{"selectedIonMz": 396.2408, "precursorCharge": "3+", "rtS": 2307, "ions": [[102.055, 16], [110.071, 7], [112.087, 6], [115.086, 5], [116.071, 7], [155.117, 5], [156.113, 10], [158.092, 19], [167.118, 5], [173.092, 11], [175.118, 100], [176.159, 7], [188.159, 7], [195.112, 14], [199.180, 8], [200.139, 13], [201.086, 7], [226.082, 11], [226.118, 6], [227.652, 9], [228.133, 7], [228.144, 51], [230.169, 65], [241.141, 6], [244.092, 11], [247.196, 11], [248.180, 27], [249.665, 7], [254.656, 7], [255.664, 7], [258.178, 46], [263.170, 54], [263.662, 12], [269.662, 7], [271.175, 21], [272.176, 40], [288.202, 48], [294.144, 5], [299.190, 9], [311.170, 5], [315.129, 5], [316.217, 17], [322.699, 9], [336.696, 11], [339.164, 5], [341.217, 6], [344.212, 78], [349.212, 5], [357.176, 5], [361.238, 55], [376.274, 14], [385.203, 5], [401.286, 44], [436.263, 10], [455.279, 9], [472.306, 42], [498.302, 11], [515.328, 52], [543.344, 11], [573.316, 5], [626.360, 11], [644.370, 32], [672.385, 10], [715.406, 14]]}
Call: NK[TMT6plex]AENLLR
ID confidence: 99%
Mods: a TMT 6/10/11-plex tag on K2; Formula: C48[13C]4H92N15[15N]O15; Calculated mass: 1185.7033 Da; Precursor error: -2.3 ppm; Intensity explained: 65%; Source protein: Phosphatidylinositol 3-kinase regulatory subunit alpha (Pik3r1, P26450); Residues: 632-639; Residues the ladder does not order: N1-K2
Assignments: y1 = 175.118, y2 = 288.202, y3 = 401.286, y4 = 515.328, y5 = 644.370, y6 = 715.406, b2 = 472.306, b3 = 543.344, b3^2+ = 272.176, b4 = 672.385, b4^2+ = 336.696, y1-NH3 = 158.092, y2-NH3 = 271.175, y4-NH3 = 498.302, y5-H2O = 626.360, b2-NH3 = 455.279, b2-H2O^2+ = 227.652, b2-NH3^2+ = 228.144, b3-H2O^2+ = 263.170, b3-NH3^2+ = 263.662, b5-NH3^2+ = 385.203, internal-AE-CO = 173.092, internal-NL-CO = 200.139, internal-AE = 201.086, internal-EN-H2O = 226.082, internal-NL = 228.133, internal-EN = 244.092, internal-AEN = 315.129, internal-ENL-H2O = 339.164, internal-NLL = 341.217, internal-ENL = 357.176, imm(E) = 102.055, imm(R-NH3) = 112.087, tag ion = 230.169

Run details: Organism: Mus musculus. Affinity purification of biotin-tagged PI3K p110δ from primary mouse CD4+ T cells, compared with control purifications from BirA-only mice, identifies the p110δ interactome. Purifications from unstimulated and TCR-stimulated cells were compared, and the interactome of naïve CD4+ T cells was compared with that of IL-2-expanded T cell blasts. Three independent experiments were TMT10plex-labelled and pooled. The sample: material: CD4+ T cell blasts; extract: streptavidin affinity purification; mixed: p110δ-AviTag vs control pull-down, unstimulated vs TCR-stimulated. Protein cleavage by trypsin. Note that the data were acquired on Q Exactive Plus with HCD fragmentation.